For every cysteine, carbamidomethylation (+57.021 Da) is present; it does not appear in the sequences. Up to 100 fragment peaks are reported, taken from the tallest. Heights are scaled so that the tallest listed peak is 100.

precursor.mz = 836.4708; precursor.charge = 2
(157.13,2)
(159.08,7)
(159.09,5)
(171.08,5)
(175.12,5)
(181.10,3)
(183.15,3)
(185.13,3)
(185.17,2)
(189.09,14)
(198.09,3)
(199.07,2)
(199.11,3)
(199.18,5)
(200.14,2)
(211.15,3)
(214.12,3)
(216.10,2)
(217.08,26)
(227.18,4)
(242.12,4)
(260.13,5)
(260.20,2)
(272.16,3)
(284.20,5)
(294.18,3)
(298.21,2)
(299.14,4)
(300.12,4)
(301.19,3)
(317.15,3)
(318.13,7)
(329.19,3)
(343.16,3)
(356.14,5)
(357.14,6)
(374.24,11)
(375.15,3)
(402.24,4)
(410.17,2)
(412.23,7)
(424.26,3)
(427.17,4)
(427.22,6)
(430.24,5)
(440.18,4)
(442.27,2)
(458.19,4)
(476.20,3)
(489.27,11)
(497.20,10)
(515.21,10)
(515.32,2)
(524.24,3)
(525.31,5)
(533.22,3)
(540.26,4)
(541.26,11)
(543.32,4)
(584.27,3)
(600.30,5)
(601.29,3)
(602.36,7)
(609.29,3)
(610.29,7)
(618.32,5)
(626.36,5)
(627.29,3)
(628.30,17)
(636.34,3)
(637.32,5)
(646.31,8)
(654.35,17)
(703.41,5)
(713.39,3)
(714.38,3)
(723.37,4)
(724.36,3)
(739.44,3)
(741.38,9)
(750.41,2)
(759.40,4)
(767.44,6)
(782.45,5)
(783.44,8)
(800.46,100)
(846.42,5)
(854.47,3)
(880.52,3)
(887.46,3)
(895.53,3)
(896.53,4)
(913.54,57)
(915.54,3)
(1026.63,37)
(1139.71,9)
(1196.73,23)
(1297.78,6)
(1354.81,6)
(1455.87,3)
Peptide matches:
1. SETGTGLILPTLDNIK, secure
Bond coverage: 13 of 15 | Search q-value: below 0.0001 | Source protein: Uncharacterized protein (A0A8R2DLR8) | Protein's organism: Bombyx mori | Neutral mass: 1670.927 Da
Fragment annotation:
159.08 → internal-TG
181.10 → internal-PT-H2O
183.15 → internal-LP-CO
189.09 → a2
198.09 → internal-GTG-H2O
199.07 → b2-H2O
199.11 → internal-PT
199.18 → internal-LI-CO
211.15 → internal-LP
216.10 → internal-GTG
217.08 → b2
227.18 → internal-LI
242.12 → internal-TGT-H2O
260.13 → internal-TGT
260.20 → y2
272.16 → internal-TGL
284.20 → internal-GLI
300.12 → b3-H2O
317.15 → internal-TGTG
318.13 → b3
329.19 → internal-GTGL
343.16 → internal-LDN
357.14 → b4-H2O
374.24 → y3
375.15 → b4
427.22 → internal-PTLD
458.19 → b5-H2O
476.20 → b5
489.27 → y4
515.21 → b6-H2O
533.22 → b6
541.26 → internal-PTLDN
602.36 → y5
618.32 → a7
628.30 → b7-H2O
646.31 → b7
654.35 → internal-PTLDNI
703.41 → y6
741.38 → b8-H2O
759.40 → b8
782.45 → y7-H2O
783.44 → y7-NH3
800.46 → y7
854.47 → b9-H2O
895.53 → y8-H2O
913.54 → y8
1026.63 → y9
1139.71 → y10
1196.73 → y11
1297.78 → y12
1354.81 → y13
1455.87 → y14

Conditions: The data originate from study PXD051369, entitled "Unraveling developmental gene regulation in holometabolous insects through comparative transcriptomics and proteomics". The sample derives from Bombyx mori. Sample conditions: material: whole animal; time: egg, freshly laid (white); stage: egg. Proteins were proteolysed with trypsin. The instrument was Orbitrap Exploris 480, and the fragmentation method was HCD.